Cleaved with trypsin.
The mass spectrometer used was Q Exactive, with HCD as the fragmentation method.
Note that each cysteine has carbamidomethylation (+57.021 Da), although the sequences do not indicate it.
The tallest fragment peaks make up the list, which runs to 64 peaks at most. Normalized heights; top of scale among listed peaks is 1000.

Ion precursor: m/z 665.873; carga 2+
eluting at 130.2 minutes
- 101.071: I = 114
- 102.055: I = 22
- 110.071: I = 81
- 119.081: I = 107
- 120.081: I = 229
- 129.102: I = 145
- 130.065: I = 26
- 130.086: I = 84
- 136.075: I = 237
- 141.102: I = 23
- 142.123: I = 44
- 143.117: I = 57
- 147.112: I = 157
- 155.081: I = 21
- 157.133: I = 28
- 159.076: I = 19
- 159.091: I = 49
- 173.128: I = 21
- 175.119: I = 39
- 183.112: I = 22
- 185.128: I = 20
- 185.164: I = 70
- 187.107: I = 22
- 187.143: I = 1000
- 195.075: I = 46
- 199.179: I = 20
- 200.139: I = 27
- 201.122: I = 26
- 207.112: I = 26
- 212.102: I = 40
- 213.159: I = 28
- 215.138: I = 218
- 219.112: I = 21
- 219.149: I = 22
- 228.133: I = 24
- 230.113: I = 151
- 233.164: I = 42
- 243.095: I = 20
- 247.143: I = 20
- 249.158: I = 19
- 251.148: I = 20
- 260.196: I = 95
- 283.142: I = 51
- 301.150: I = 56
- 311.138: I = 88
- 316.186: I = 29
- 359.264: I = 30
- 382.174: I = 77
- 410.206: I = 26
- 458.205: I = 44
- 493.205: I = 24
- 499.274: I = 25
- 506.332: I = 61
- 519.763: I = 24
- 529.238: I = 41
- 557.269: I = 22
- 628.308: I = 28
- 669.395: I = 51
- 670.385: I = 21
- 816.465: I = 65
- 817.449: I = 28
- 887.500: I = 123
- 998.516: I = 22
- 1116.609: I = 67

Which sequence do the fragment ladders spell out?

The precursor sits at m/z 665.873 with charge 2+, so the neutral mass is 1329.731 Da.

y ladder as read from the C-terminus, with water plus a proton (19.018) as the base:
y1 147.112: +128.094 = K
y2 260.196: +113.084 = L/I
y3 359.264: +99.068 = V
y4 506.332: +147.068 = F
y5 669.395: +163.063 = Y
y6 816.465: +147.070 = F
y7 887.500: +71.035 = A
y9 1116.609: +229.109 = a gap that could be Q + T
Delta (MH+ - last y): 214.13 = a gap that could be L/I + T

b-ion ladder, read starting at the N-terminus, from a single proton (1.007):
b2 215.138: +214.131 = a gap that could be L/I + T
b3 316.186: +101.048 = T

From b 316.186, y 887.500 and the neutral mass: 128.06 = Q

These steps get as far as {214.131}TQAFYFVLK, leaving the gaps open. Read L as L or I.

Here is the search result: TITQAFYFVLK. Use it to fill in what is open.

214.131 = TI (calculated 214.132)
Peptide mass: 1329.733 Da (calculated).

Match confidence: firm
Peak annotations:
| m/z | ion |
|---|---|
| 187.143 | a2 |
| 136.075 | immonium Y |
| 120.081 | immonium F |
| 215.138 | b2 |
| 147.112 | y1 |
| 230.113 | internal TQ |
| 129.102 | y1-H2O |
| 887.500 | y7 |
| 101.071 | immonium Q |
| 260.196 | y2 |
| 311.138 | internal FY |
| 130.086 | y1-NH3 |
| 382.174 | internal AFY |
| 185.164 | internal VL-CO |
| 1116.609 | y9 |
| 816.465 | y6 |
| 506.332 | y4 |
| 301.150 | internal TQA |
| 283.142 | internal FY-CO |
| 669.395 | y5 |
| 458.205 | internal FYF |
| 212.102 | internal TQ-H2O |
| 359.264 | y3 |
| 316.186 | b3 |
| 213.159 | internal VL |
| 410.206 | internal YFV |
| 219.149 | internal FV-CO |
| 219.112 | internal AF |
| 247.143 | internal FV |